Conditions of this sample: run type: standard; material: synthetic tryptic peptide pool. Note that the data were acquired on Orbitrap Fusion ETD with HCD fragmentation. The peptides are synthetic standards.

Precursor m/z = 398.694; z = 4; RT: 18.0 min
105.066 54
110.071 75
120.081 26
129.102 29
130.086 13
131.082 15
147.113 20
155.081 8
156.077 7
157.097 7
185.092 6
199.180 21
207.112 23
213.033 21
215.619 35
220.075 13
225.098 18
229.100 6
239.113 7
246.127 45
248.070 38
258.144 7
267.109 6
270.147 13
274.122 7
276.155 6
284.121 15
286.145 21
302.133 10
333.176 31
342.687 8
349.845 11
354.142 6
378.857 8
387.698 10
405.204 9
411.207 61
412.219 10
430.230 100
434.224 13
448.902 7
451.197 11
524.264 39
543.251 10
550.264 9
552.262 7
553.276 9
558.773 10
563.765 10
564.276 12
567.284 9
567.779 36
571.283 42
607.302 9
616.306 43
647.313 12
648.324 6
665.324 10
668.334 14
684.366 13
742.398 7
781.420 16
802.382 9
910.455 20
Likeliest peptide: SC[+57.0215]LPSHELTHPGEK
Assignment confidence: 99%
PTMs: carbamidomethylation on C2
Elemental formula: C67H106N20O23S
Calculated mass: 1590.7460 Da
Intensity explained: 68%
Bonds covered: 12 of 13
Observed mass: 1590.747 Da
Residues whose order the peaks leave open: S1-C2
Fragment ions: 110.071 is imm H, 129.102 is y1-H2O, 130.086 is y1-NH3, 147.113 is y1, 155.081 is int(PG), 157.097 is int(PS-CO), 185.092 is int(PS), 215.619 is y4²⁺, 220.075 is a2, 225.098 is int(SH), 239.113 is int(TH), 246.127 is int(C[+57.0215]L-CO), 248.070 is b2, 258.144 is y2-H2O, 267.109 is int(HE), 274.122 is int(C[+57.0215]L), 276.155 is y2, 284.121 is int(PGE), 333.176 is y3, 349.845 is y9³⁺, 354.142 is int(SHE), 378.857 is y10³⁺, 411.207 is y11³⁺, 412.219 is y4-H2O, 430.230 is y4, 448.902 is y12³⁺, 451.197 is int(PSHE), 524.264 is y9²⁺, 550.264 is y5-NH3, 558.773 is y10-H2O²⁺, 564.276 is int(PSHEL), 567.284 is y5, 567.779 is y10²⁺, 607.302 is y11-H2O²⁺, 616.306 is y11²⁺, 665.324 is int(PSHELT), 668.334 is y6, 781.420 is y7, 910.455 is y8